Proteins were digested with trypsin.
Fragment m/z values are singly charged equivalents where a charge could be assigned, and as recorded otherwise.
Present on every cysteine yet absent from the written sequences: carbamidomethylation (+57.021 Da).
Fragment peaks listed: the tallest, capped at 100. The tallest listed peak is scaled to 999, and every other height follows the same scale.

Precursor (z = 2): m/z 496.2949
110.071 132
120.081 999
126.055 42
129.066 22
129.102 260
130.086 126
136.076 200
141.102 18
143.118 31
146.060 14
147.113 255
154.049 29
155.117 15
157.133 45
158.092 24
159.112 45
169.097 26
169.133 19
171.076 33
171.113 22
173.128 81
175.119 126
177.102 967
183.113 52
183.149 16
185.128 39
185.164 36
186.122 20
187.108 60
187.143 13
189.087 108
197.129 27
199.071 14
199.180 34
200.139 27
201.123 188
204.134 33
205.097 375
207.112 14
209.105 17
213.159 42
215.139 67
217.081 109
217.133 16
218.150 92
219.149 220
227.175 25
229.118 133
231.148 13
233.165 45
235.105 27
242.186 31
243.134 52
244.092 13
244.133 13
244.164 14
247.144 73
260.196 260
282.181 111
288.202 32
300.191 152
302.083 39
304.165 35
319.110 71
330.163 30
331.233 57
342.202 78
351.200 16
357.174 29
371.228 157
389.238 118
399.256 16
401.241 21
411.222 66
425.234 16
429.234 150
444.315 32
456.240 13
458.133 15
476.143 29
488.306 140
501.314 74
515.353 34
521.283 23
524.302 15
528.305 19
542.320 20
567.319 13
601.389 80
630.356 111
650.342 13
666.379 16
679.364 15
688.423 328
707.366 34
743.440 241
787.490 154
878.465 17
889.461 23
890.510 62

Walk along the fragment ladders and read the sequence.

The precursor is at m/z 496.2949, its charge is 2+, and its neutral mass is 990.575 Da.

y series, reading in from the C-terminus, initial value water plus a proton (19.018):
y1 147.113: +128.095 = K
y2 260.196: +113.083 = L/I
y3 389.238: +129.042 = E
y4 488.306: +99.068 = V
y5 601.389: +113.083 = L/I
y6 688.423: +87.034 = S
y7 787.490: +99.067 = V
How far from the last y ion to MH+? 204.09 = a gap that fits F + G (order open)

b series, reading in from the N-terminus, initial value a proton (1.007):
b2 205.097: +204.090 = a gap that fits F + G (order open)
b3 304.165: +99.068 = V

That gives {204.090}VSLVELK; these steps do not settle the rest. Leu and Ile weigh the same, so both are written L.

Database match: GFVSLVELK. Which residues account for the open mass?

The gap of 204.090 is GF, calculated 204.090.
The whole peptide comes to 990.575 Da, against 990.575 measured.

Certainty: high
Ions assigned:
ion	m/z
imm(F)	120.081
y1-H2O	129.102
y1-NH3	130.086
y1	147.113
int(VS-CO)	159.112
int(VS-H2O)	169.097
int(SL-CO)	173.128
a2	177.102
int(SL-H2O)	183.113
int(LV-CO)	185.164
int(VS)	187.108
int(SL)	201.123
b2	205.097
int(LV)	213.159
int(EL-CO)	215.139
int(FV-CO)	219.149
int(VE)	229.118
y2-H2O	242.186
int(EL)	243.134
int(FV)	247.144
y2	260.196
int(VSL-H2O)	282.181
int(VSL)	300.191
b3	304.165
int(LVE)	342.202
y3-H2O	371.228
y3	389.238
int(SLVE)	429.234
y4	488.306
y5	601.389
y6	688.423
y7	787.490